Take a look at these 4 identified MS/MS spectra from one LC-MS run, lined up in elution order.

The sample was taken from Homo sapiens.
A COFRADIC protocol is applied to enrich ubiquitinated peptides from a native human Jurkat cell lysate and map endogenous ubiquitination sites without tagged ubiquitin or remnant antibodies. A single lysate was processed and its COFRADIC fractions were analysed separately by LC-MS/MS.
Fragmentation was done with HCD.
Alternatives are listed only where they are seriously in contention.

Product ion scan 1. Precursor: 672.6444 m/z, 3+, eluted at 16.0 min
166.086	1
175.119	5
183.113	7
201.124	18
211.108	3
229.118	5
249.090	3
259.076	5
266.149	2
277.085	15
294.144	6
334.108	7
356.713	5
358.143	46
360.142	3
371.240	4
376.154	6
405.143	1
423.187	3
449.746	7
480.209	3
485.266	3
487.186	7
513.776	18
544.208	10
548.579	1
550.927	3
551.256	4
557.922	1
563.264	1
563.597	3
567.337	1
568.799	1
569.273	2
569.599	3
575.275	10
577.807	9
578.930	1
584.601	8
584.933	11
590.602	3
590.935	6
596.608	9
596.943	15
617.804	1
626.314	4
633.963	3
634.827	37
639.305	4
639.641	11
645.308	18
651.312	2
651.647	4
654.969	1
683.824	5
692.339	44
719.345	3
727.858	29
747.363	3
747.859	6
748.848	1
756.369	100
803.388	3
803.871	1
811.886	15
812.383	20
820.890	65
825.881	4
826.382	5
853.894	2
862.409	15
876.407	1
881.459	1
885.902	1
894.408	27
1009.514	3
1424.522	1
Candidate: EVM(ox)EGADNQGAGEQGRPVR (0.99)
Neutral mass: 2014.911 Da
Interpreted peaks: y(1) 175.119, a(2) 201.124, b(2)-H2O 211.108, b(2) 229.118, internal-M(ox)E-CO 249.090, internal-M(ox)E-H2O 259.076, internal-M(ox)E 277.085, internal-M(ox)EG 334.108, y(6)++ 356.713, b(3)-H2O 358.143, y(3) 371.240, b(3) 376.154, internal-M(ox)EGA 405.143, y(8)++ 449.746, y(9)++ 485.266, b(4)-H2O 487.186, y(10)++ 513.776, b(5)-H2O 544.208, y(5)-NH3 567.337, y(11)-H2O++ 568.799, y(11)++ 577.807, y(17)+++ 596.608, y(17)+++ isotope 596.943, y(12)-NH3++ 626.314, y(12)++ 634.827, prec-CH4SO+++ 651.312, prec-CH4SO+++ isotope 651.647, y(13)-NH3++ 683.824, y(13)++ 692.339, y(14)-NH3++ 719.345, y(14)++ 727.858, y(15)-H2O++ 747.363, y(15)-NH3++ 747.859, y(15)++ 756.369, y(16)-H2O++ 811.886, y(16)-NH3++ 812.383, y(16)++ 820.890, y(17)-CH4SO++ 862.409, y(8)-NH3 881.459, y(17)-NH3++ 885.902, y(17)++ 894.408, y(10)-NH3 1009.514

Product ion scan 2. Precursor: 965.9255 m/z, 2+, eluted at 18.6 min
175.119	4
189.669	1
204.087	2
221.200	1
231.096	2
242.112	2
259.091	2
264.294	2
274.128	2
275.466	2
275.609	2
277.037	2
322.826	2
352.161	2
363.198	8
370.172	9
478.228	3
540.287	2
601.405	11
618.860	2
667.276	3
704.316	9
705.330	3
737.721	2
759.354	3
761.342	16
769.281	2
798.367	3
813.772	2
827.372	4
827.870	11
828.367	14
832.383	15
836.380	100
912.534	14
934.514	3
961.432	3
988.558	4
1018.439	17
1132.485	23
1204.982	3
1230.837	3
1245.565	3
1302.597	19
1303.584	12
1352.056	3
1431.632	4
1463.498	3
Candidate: EEPGSQGLNGEAGPEDSTR as its M+1 isotope (0.90)
Neutral mass: 1929.836 Da (M+1 peak)
Interpreted peaks: y(1) 175.119, a(2) 231.096, internal-PGS 242.112, b(2) 259.091, y(3) 363.198, internal-PGSQ 370.172, y(4) 478.228, b(7)-H2O 667.276, y(6) 704.316, y(15)++ 759.354, y(7) 761.342, b(8) 798.367, y(17)-H2O++ 827.372, y(17)-NH3++ 827.870, y(17)-NH3++ isotope 828.367, y(8) 832.383, y(17)++ 836.380, y(9) 961.432, y(10) 1018.439, y(11) 1132.485, y(12) 1245.565, y(13) 1302.597

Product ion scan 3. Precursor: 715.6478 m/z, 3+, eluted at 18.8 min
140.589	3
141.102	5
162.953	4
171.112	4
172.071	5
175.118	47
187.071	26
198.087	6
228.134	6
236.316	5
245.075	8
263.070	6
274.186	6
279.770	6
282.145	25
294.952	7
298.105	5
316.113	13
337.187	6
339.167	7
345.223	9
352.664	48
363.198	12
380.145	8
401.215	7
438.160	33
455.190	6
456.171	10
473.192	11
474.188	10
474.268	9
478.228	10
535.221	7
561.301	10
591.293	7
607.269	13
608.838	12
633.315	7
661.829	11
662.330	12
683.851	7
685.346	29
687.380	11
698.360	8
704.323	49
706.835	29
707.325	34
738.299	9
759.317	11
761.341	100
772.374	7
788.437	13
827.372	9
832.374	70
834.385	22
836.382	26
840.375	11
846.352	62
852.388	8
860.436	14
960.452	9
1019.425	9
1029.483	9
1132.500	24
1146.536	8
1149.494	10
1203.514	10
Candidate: GTGEEPGSQGLNGEAGPEDSTR (0.90)
Neutral mass: 2143.922 Da
Interpreted peaks: internal-GL 171.112, internal-NG 172.071, y(1) 175.118, internal-GE 187.071, b(3)-H2O 198.087, internal-LN 228.134, internal-ED 245.075, internal-GEE-H2O 298.105, internal-GEE 316.113, y(6)++ 352.664, y(3) 363.198, b(5)-H2O 456.171, b(5) 474.188, y(4) 478.228, y(5) 607.269, y(6) 704.323, y(14)-H2O++ 706.835, y(14)-NH3++ 707.325, y(7) 761.341, y(17)-H2O++ 827.372, y(8) 832.374, y(17)++ 836.382, y(11) 1132.500

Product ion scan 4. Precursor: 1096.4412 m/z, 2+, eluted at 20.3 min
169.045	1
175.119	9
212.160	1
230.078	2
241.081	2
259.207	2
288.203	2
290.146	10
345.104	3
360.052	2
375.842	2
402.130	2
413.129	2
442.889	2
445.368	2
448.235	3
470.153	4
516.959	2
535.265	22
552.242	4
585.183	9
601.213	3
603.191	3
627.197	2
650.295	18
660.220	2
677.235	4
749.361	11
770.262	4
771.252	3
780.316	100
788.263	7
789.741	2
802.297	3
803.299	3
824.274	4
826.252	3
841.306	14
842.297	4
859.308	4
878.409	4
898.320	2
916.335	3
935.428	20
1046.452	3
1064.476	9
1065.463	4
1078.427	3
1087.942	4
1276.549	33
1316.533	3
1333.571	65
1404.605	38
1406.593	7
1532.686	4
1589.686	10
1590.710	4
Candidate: EEDGGDGQAGPDEGEVDSC(cam)LR (0.99)
Neutral mass: 2190.868 Da
Interpreted peaks: y(1) 175.119, internal-DGG 230.078, b(2)-H2O 241.081, y(2) 288.203, internal-DGGD 345.104, b(4)-H2O 413.129, y(3) 448.235, b(5)-H2O 470.153, y(4) 535.265, b(6)-H2O 585.183, b(6) 603.191, y(5) 650.295, b(7) 660.220, y(6) 749.361, b(8)-H2O 770.262, b(8)-NH3 771.252, b(8) 788.263, b(9)-H2O 841.306, b(9) 859.308, y(7) 878.409, b(10)-H2O 898.320, b(10) 916.335, y(8) 935.428, y(9)-H2O 1046.452, y(9) 1064.476, prec-NH3++ 1087.942, y(11) 1276.549, y(12)-NH3 1316.533, y(12) 1333.571, y(13) 1404.605, y(14) 1532.686, y(15) 1589.686